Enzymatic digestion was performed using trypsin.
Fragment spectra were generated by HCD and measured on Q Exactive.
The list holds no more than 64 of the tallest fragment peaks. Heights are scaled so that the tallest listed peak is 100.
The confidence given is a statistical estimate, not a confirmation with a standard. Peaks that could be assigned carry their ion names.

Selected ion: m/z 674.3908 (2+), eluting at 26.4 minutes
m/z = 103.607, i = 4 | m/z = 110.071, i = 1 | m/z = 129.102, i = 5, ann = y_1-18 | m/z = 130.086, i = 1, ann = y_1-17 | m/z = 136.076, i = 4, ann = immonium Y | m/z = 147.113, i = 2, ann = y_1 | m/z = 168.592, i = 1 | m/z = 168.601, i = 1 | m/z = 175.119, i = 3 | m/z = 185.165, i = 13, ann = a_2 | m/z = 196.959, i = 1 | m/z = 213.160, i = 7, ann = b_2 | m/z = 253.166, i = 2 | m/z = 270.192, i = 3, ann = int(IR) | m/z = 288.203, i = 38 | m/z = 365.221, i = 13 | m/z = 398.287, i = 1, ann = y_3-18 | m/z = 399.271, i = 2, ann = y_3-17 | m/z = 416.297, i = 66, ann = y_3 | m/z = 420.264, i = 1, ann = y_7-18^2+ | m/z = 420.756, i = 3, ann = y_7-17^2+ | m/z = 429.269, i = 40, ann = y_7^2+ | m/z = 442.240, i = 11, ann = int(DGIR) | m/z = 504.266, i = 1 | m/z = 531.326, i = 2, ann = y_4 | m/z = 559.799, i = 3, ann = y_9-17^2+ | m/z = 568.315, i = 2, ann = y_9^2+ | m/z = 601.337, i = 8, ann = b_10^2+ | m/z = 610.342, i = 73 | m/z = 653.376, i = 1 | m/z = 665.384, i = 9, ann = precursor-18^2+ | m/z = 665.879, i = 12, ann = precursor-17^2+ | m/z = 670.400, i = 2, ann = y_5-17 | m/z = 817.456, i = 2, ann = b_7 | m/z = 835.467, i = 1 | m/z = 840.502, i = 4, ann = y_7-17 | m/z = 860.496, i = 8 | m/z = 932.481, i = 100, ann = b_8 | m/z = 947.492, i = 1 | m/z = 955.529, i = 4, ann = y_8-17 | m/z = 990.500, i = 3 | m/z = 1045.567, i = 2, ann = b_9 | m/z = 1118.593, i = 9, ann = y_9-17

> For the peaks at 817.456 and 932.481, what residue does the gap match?
They sit 115.025 apart, and that matches aspartate (D) (residue mass 115.027).

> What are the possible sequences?
LVYDGIRDIRK
Conf.: firm

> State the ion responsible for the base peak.
At m/z 932.481: b_8, corresponding to the first 8 residues (LVYDGIRD), charge 1+.

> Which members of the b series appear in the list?
b2, b7, b8, b9 and b10.